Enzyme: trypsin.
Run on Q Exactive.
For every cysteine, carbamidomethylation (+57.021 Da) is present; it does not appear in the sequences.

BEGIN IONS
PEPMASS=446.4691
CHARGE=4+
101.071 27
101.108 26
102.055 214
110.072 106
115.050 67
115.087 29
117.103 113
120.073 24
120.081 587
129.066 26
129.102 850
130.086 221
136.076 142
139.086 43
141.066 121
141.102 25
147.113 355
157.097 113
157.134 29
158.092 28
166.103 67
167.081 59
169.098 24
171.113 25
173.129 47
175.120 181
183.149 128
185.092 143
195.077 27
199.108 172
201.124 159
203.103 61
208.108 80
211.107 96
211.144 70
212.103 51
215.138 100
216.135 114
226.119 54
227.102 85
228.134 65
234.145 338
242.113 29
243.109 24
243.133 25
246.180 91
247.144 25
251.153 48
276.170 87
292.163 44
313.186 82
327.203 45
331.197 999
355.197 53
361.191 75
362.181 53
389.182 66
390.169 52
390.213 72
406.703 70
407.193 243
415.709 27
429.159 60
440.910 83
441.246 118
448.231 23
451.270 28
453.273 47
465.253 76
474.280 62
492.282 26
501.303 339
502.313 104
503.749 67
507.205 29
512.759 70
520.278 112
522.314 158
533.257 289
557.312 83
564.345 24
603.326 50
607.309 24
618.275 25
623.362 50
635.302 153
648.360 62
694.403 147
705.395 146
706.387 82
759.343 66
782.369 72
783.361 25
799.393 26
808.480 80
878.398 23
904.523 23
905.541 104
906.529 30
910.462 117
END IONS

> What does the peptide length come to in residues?
It has 15 residues.

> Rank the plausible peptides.
KYDLDFKNPESDPSK (very strong, 99%)

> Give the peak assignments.
101.11 → a1
102.06 → immonium E
120.08 → immonium F
129.10 → y1-H2O
130.09 → y1-NH3
136.08 → immonium Y
147.11 → y1
157.10 → y3-H2O^2+
166.10 → y3^2+
167.08 → internal PS-H2O
185.09 → internal PS
199.11 → internal PE-CO
212.10 → internal NP
216.14 → y2-H2O
227.10 → internal PE
234.15 → y2
276.17 → internal FK
292.16 → b2
313.19 → y3-H2O
331.20 → y3
389.18 → b3-H2O
390.17 → b3-NH3
390.21 → internal FKN
407.19 → b3
429.16 → internal PESD
492.28 → a4
503.75 → b8-H2O^2+
507.21 → internal YDLD
512.76 → b8^2+
520.28 → b4
533.26 → y5
607.31 → a5
618.28 → b5-NH3
635.30 → b5
759.34 → y7
782.37 → b6
910.46 → b7

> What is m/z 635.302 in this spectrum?
The peak at m/z 635.302 is b5: the first 5 residues (KYDLD), charge 1+.

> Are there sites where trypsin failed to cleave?
The number of missed sites is 2: after K1 and K7.